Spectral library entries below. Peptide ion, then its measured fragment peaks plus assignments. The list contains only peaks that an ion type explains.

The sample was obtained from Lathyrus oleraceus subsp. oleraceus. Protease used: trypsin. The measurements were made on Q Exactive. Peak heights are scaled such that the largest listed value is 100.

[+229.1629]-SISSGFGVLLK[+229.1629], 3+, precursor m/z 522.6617
(964.531, 10) = b8;(936.534, 6) = a8;(865.461, 100) = b7;(837.465, 7) = a7;(808.441, 33) = b6;(780.446, 26) = a6;(661.372, 80) = b5;(643.360, 12) = b5-H2O
(633.375, 6) = a5;(604.351, 21) = b4;(602.444, 48) = y3;(586.338, 10) = b4-H2O;(576.360, 4) = a4;(517.319, 15) = b3;(499.308, 10) = b3-H2O;(489.360, 87) = y2
(489.327, 3) = a3;(430.286, 24) = b2;(412.276, 3) = b2-H2O;(402.291, 7) = a2;(376.275, 100) = y1;(317.202, 16) = b1;(289.207, 3) = a1;(230.170, 49) = cleaved tag
(120.081, 76) = imm F
Assignment confidence: 0.99

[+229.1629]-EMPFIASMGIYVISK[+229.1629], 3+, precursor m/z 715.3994
(1193.589, 21) = b9;(1136.569, 3) = b8;(1009.625, 3) = y7 isotope;(1008.628, 2) = y7;(1005.530, 20) = b7;(987.517, 30) = b7-H2O;(918.496, 36) = b6;(847.458, 54) = b5
(838.523, 17) = y5;(819.465, 9) = y13-NH3^2;(734.375, 100) = b4;(706.382, 14) = a4;(675.460, 20) = y4;(587.305, 11) = b3;(576.392, 43) = y3;(490.254, 32) = b2
(463.308, 50) = y2;(462.258, 3) = a2;(376.276, 26) = y1;(359.213, 16) = b1;(334.176, 3) = internal GIY;(331.217, 3) = a1;(276.102, 5) = internal SMG;(263.139, 2) = internal YV
(235.144, 7) = internal YV-CO;(230.170, 29) = cleaved tag;(219.080, 3) = internal SM;(191.085, 2) = internal SM-CO;(171.113, 3) = internal GI;(159.077, 3) = internal AS;(143.118, 3) = internal GI-CO;(136.076, 22) = imm Y
(120.081, 39) = imm F
Assignment confidence: 0.99